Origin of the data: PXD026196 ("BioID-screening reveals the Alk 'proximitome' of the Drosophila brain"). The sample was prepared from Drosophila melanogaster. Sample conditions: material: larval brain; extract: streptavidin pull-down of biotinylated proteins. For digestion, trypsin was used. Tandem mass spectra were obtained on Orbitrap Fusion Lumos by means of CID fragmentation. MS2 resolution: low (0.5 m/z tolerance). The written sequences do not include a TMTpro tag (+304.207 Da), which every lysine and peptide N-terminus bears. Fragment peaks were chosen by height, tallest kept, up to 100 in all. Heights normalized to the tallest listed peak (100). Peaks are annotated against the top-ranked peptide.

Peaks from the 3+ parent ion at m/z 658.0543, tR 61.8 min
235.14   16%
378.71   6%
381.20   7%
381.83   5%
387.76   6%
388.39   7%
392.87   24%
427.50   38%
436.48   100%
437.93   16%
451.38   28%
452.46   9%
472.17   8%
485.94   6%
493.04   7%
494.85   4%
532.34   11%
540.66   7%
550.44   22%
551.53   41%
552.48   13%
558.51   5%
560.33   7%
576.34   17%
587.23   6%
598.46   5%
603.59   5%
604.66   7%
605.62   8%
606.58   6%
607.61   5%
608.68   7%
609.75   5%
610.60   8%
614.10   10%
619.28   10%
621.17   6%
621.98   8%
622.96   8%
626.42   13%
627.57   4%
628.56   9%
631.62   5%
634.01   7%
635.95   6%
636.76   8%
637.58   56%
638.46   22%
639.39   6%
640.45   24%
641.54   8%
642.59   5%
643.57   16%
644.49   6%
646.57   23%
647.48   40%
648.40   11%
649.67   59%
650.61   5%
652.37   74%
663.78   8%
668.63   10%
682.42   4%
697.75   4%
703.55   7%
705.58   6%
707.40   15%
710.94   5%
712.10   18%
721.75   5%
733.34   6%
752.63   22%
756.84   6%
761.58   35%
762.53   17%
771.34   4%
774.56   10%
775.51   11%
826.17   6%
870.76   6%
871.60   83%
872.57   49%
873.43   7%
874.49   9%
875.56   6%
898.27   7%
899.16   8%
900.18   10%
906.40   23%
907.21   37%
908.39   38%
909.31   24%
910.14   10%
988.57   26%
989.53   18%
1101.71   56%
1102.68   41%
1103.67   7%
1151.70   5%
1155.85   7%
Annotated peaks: 451.38 y1; 550.44 y2; 637.58 y3; 774.56 y4; 871.60 y5; 436.48 y5^2; 663.78 y10^2; 532.34 b3; 647.48 b4; 874.49 b7; 437.93 b7^2; 988.57 b8; 494.85 b8^2; 1101.71 b9; 551.53 b9^2; 668.63 b11^2; 752.63 b13-H2O^2; 712.10 b12^2 or y11-H2O^2; 761.58 b13^2 or b6; 652.37 parent-H2O^3; 452.46 y1 iso1; 638.46 y3 iso1; 648.40 b4 iso1; 872.57 y5 iso1; 875.56 b7 iso1; 989.53 b8 iso1; 1102.68 b9 iso1
Putative peptide: GAVDGGLNIPHSVK
Certainty: 0.99
PTMs: only the fixed ones; Calculated monoisotopic mass: 1971.1399 Da; Bonds covered: 9 of 13; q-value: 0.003